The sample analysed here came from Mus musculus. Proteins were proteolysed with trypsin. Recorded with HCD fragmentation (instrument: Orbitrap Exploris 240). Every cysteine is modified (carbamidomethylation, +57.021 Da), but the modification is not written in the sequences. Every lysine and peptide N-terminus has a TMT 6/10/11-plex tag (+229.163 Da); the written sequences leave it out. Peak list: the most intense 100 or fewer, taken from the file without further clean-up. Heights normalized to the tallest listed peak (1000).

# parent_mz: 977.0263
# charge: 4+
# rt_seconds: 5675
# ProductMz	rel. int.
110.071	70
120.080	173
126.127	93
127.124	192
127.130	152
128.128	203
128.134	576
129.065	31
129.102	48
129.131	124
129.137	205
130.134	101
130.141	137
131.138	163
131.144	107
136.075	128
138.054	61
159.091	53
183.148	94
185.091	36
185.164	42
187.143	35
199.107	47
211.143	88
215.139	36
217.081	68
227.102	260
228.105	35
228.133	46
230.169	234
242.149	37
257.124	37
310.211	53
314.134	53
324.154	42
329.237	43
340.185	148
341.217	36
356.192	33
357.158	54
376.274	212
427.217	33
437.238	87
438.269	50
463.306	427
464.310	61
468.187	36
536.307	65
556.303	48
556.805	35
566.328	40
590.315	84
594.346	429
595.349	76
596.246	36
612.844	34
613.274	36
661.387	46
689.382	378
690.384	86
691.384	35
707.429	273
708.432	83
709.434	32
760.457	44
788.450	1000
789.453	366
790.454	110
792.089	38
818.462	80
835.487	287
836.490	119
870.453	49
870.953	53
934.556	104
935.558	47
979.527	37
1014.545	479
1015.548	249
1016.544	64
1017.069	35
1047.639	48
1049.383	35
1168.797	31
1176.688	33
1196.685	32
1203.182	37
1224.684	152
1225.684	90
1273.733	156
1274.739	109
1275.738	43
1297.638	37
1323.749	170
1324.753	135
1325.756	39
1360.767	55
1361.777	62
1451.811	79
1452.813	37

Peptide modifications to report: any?
Nope.

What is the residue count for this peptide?
Number of residues: 30.

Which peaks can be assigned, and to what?
b5+ = 788.450; reporter = 128.134; b7+ = 1014.545; y3+ = 594.346; y2+ = 463.306; b4+ = 689.382; b5+ isotope = 789.453; y5+ = 835.487; y4+ = 707.429; internal-PE = 227.102; b7+ isotope = 1015.548; whole tag = 230.169; y1+ = 376.274; reporter = 129.137; reporter = 128.128; reporter = 127.124; b10+ = 1323.749; reporter = 131.138; y9+ = 1273.733; b9+ = 1224.684; reporter = 127.130; internal-EPL = 340.185; reporter = 130.141; b10+ isotope = 1324.753; Y immonium = 136.075; reporter = 129.131; y5+ isotope = 836.490; b5+ 2nd isotope = 790.454; y9+ isotope = 1274.739; reporter = 131.144; y6+ = 934.556; reporter = 130.134; internal-PL-CO = 183.148; reporter = 126.127; b9+ isotope = 1225.684; internal-PL = 211.143; internal-PEPL = 437.238; b4+ isotope = 690.384; b3+ = 590.315; y4+ isotope = 708.432; y5-NH3+ = 818.462; b11+ = 1451.811; y3+ isotope = 595.349; internal-DT = 217.081; internal-PEPLV = 536.307; b7+ 2nd isotope = 1016.544; y10+ isotope = 1361.777; y2+ isotope = 464.310; y10+ = 1360.767; internal-SPE = 314.134; internal-PLV = 310.211; y13++ isotope = 870.953; internal-PLVQ = 438.269; y13++ = 870.453; y7+ = 1047.639; internal-PE-CO = 199.107; y6+ isotope = 935.558; a4+ = 661.387; internal-VQ = 228.133; a5+ = 760.457; y9+ 2nd isotope = 1275.738; b1+ = 329.237; internal-PEP = 324.154; internal-PLVQQ = 566.328; b10+ 2nd isotope = 1325.756; internal-QQ = 257.124; internal-QL = 242.149; b11+ isotope = 1452.813; internal-SP = 185.091; internal-IT = 215.139; internal-LVQ = 341.217; internal-IT-CO = 187.143; internal-PE isotope = 228.105; b4+ 2nd isotope = 691.384; internal-SPEL = 427.217; internal-VQQ = 356.192; y8+ = 1176.688; a9+ = 1196.685; y4+ 2nd isotope = 709.434

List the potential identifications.
VCTVVPEPLVQQCITLVDTYSPELVQLMSK [almost certain]

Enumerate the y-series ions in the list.
y1, y2, y3, y4, y5, y6, y7, y8, y9, y10 and y13.

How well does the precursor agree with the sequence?
m/z (calc) = 977.0274; error = -1.1 ppm.